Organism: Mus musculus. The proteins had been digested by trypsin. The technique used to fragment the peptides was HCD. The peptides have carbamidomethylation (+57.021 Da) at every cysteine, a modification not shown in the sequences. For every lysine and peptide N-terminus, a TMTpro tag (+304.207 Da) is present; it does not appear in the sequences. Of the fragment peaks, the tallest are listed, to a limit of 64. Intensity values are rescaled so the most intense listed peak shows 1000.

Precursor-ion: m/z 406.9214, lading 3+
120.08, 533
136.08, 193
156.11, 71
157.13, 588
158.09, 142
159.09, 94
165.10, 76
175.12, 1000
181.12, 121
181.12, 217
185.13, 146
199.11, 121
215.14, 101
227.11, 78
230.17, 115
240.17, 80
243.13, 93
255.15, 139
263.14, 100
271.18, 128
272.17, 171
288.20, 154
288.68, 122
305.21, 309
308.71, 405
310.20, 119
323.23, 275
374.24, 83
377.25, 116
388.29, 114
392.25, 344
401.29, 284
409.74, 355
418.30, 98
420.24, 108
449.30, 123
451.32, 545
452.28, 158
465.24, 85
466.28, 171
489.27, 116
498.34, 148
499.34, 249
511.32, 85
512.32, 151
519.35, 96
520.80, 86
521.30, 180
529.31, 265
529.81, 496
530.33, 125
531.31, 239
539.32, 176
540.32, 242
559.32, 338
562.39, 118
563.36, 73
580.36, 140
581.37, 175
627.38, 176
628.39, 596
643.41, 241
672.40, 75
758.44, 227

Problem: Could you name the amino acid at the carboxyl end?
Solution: Residue: arginine (R).

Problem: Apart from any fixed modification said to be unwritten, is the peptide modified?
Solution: No.

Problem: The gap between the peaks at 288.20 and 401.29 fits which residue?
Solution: Peak-to-peak difference 113.09; matches leucine or isoleucine (L/I), residue mass 113.08.

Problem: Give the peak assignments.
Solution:
158.09: y1-NH3
175.12: y1
271.18: y2-NH3
288.20: y2
288.68: b2(2+)
305.21: tag ion
401.29: y3
409.74: b4(2+)
466.28: b5(2+)
512.32: y4-H2O
530.33: y4
559.32: b2-NH3
643.41: y5
672.40: b3-NH3
758.44: y6

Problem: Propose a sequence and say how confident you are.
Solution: RDLEIIR (almost certain)